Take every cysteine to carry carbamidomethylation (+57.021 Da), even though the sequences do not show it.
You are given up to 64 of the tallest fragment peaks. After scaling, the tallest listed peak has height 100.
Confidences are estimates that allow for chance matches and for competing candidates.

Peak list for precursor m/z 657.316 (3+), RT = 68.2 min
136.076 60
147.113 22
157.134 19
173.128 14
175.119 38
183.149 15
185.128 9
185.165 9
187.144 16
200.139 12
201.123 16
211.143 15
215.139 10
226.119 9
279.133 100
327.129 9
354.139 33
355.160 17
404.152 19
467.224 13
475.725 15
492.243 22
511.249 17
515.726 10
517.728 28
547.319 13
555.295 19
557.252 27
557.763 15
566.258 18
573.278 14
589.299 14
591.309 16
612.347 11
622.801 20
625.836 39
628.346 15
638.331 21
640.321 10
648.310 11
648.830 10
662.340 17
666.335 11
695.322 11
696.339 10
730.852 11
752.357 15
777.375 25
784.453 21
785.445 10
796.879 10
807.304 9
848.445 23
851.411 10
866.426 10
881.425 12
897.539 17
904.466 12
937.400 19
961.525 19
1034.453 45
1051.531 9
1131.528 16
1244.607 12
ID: RTHNGESVSYLFSNVPY 90%
Mods: none; Formula: C88H128N24O28; Explained intensity: 29%; Cleavages seen: 8 of 16; Neutral mass: 1968.926 Da; Order taken from the database: R1-E6, S7-V8, S9-Y10, P16-Y17
Ion assignments: {"y2+": 279.133, "y4+": 492.243, "b6+": 695.322, "b8+": 881.425, "b10+": 1131.528, "b10++": 566.258, "b11+": 1244.607, "b11++": 622.801, "b12++": 696.339, "b14++": 796.879, "b9-H2O++": 475.725, "b10-H2O++": 557.252, "b13-H2O++": 730.852, "Y immonium": 136.076}
Another precursor seems to contribute: AIPGSTVFYPCDAVSTER [z=3] - y1+ 175.119, b2+ 185.128, y5+ 591.309, y7+ 777.375, y8+ 937.400, y9+ 1034.453

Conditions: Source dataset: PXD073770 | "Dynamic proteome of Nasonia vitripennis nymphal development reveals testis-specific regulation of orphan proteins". The sample analysed here came from Nasonia vitripennis. enzyme=trypsin. Instrument | Q Exactive HF.